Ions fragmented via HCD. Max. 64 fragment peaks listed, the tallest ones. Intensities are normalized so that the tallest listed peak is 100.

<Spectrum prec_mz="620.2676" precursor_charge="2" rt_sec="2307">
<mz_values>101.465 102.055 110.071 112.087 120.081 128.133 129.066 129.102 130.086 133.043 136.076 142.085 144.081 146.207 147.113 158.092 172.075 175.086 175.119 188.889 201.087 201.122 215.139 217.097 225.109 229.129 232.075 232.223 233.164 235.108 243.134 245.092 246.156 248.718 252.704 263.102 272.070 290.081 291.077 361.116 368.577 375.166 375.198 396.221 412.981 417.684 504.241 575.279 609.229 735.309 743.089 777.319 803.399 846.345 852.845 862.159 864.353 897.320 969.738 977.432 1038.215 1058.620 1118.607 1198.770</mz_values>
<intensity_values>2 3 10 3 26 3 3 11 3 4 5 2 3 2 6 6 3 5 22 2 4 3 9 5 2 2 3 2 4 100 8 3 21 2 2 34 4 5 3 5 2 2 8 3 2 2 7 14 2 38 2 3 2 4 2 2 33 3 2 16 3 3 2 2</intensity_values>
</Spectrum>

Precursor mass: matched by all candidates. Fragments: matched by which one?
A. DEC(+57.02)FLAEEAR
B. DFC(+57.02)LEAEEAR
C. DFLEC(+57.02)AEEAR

C, peptide DFLEC(+57.02)AEEAR.

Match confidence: 99%
Peak annotations: 102.06 is imm. E, 112.09 is imm. R-17, 120.08 is imm. F, 133.04 is imm. C(cam), 158.09 is y1-17, 175.12 is y1, 201.09 is int. AE, 215.14 is int. LE-28, 229.13 is y2-17, 232.08 is int. C(+57.02)A, 235.11 is a2, 243.13 is int. LE, 245.09 is b2-18, 246.16 is y2, 263.10 is b2, 272.07 is int. EC(+57.02)-18, 290.08 is int. EC(+57.02), 361.12 is int. EC(+57.02)A, 375.20 is y3, 504.24 is y4, 575.28 is y5, 735.31 is y6, 846.35 is y7-18, 864.35 is y7, 977.43 is y8